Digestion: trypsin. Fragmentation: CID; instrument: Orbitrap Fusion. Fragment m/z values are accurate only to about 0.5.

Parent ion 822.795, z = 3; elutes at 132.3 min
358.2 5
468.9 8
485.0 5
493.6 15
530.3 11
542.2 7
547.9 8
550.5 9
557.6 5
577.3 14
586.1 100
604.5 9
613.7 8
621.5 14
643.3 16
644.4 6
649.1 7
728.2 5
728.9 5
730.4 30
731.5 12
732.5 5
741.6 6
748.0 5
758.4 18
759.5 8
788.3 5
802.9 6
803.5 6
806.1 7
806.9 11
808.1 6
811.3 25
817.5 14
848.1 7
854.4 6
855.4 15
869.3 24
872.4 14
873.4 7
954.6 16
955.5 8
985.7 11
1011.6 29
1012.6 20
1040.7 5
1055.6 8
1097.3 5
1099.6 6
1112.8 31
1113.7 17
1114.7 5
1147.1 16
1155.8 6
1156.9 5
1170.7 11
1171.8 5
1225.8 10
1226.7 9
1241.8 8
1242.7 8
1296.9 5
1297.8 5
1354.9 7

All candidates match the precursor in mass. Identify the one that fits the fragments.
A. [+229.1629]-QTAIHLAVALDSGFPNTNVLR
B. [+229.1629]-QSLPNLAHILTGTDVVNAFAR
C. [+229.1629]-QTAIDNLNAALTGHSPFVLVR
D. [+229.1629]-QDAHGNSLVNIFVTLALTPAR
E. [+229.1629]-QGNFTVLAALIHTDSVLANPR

Chosen: C ([+229.1629]-QTAIDNLNAALTGHSPFVLVR).

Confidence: very strong
Ion assignments:
b1 358.2
b3 530.3
y10-H2O^2 547.9
b8^2 550.5
b9^2 586.1
y11-H2O^2 604.5
y11^2 613.7
b10^2 621.5
b4 643.3
b4 isotope 644.4
y12^2 649.1
y6 730.4
y6 isotope 731.5
y14^2 741.6
b13-H2O^2 748.0
b5 758.4
b5 isotope 759.5
y7 817.5
b6-H2O 854.4
b6-NH3 or y16^2 855.4
b15^2 869.3
b6 872.4
b6 isotope 873.4
y8 954.6
y8 isotope 955.5
b7 985.7
y9 1011.6
y9 isotope 1012.6
b18^2 1040.7
b19^2 1097.3
b8 1099.6
y10 1112.8
y10 isotope 1113.7
b9 1170.7
b9 isotope 1171.8
y11 1225.8
y11 isotope 1226.7
b10 1241.8
b10 isotope 1242.7
y12 1296.9
y12 isotope 1297.8
b11 1354.9